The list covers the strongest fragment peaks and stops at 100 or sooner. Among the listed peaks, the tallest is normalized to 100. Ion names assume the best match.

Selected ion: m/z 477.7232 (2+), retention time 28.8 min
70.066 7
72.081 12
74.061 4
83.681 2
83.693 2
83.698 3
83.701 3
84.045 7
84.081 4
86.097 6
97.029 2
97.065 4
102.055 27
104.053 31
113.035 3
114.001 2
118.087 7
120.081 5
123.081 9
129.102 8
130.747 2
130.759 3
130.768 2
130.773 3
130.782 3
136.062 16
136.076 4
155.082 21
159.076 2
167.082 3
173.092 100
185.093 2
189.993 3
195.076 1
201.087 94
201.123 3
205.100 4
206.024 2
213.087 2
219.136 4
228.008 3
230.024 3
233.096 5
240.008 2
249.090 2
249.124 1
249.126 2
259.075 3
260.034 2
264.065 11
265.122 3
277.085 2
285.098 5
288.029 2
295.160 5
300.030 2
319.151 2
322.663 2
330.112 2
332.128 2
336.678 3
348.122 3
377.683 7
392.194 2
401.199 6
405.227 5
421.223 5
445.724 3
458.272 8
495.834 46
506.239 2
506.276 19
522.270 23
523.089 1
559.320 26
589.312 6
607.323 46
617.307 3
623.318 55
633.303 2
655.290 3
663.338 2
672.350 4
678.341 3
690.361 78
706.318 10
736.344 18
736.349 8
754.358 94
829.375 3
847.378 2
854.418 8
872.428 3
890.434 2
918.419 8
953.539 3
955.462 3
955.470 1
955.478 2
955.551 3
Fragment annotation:
118.087	y1
249.126	y2
405.227	y3
506.276	y4
607.323	y5
754.358	y6
377.683	y6++
201.087	b2
348.122	b3
706.318	b6
589.312	y5-H2O
295.160	y5-H2O++
690.361	y6-CH4SO
736.349	y6-H2O
330.112	b3-H2O
173.092	a2
445.724	p-CH4SO++
249.090	internal-M[Oxidation]T
259.075	internal-EM[Oxidation]-H2O
277.085	internal-EM[Oxidation]
506.239	internal-M[Oxidation]TTR
72.081	imm V
74.061	imm T
84.045	imm E-H2O
102.055	imm E
104.053	imm M
Proposed peptides: {"AEM[Oxidation]TTRMV": "almost certain"}
Chemical formula: C37H67N11O14S2
Matched intensity: 57%
Order taken from the database: A1-E2

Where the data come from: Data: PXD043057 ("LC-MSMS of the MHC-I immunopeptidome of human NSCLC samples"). Organism: Homo sapiens. The sample: material: lung tumor tissue; clinical group: non-small cell lung carcinoma; extract: MHC class I immunoprecipitation (W6/32), eluted peptides. Digestion: none; peptides measured without protease treatment. MS instrument: orbitrap.